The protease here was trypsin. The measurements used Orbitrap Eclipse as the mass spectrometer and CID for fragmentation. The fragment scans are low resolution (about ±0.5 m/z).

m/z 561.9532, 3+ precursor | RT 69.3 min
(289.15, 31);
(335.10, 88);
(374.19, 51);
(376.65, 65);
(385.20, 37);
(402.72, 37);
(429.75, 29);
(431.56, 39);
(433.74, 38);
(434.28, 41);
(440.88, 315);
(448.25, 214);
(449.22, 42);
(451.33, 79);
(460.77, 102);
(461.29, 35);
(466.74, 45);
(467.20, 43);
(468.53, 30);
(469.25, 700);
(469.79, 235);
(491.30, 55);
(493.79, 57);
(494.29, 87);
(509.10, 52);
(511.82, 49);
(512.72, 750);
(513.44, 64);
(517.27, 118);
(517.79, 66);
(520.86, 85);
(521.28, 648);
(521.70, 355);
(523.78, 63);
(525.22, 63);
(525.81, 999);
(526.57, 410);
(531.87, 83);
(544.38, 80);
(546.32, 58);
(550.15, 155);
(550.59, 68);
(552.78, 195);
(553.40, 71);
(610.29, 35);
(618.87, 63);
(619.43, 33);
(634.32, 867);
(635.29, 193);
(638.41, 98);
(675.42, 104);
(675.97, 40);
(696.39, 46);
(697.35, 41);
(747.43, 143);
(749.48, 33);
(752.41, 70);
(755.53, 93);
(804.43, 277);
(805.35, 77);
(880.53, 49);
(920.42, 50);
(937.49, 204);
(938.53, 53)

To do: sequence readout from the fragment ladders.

Converting the precursor at m/z 561.9532 (3+) to neutral mass gives 1682.838 Da.

y-ion series, C-terminus onward, starting at 19.018 (water plus a proton):
y2 335.10: +316.08 = a gap, perhaps C(+57.02) + R
y3 448.25: +113.15 = L/I
y? 634.32: +186.07 = a gap, perhaps W, or A + D, or E + G, or S + V
y? 747.43: +113.11 = L/I
y? 804.43: +57.00 = G
Mass difference, last y ion to MH+: 879.42 = unidentified residues

Starting from a proton (1.007), the b series reads from the N-terminus:
b1 434.28: +433.27 = E with the terminal +304.21
b2 491.30: +57.02 = G
b3 638.41: +147.11 = F
b4 752.41: +114.00 = N
b5 880.53: +128.12 = Q
b6 937.49: +56.96 = G

What the steps support is (tmtpro)-EGFNQGL<gap 186.07>L<gap 316.08>; they leave the rest open. Each L may be isoleucine.

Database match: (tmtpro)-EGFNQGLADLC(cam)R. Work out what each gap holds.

186.07 Da is AD, whose residues add up to 186.064.
316.08 Da is C(cam)R, whose residues add up to 316.132.
Its calculated mass is 1682.837 Da, and the precursor gives 1682.838.

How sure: high
Peak identities:
335.10: y2
374.19: y6++
402.72: y7++
434.28: b1
440.88: b5++
448.25: y3
449.22: y3 13C
466.74: y8++
469.25: b6++
491.30: b2
517.27: b7-H2O++ or b7-NH3++
523.78: y9++
525.81: b7++
552.78: b8-H2O++ or b8-NH3++
618.87: b9++
634.32: y5
635.29: y5 13C
638.41: b3
675.42: b10++
747.43: y6
752.41: b4
755.53: b11++
804.43: y7
805.35: y7 13C
880.53: b5
937.49: b6
938.53: b6 13C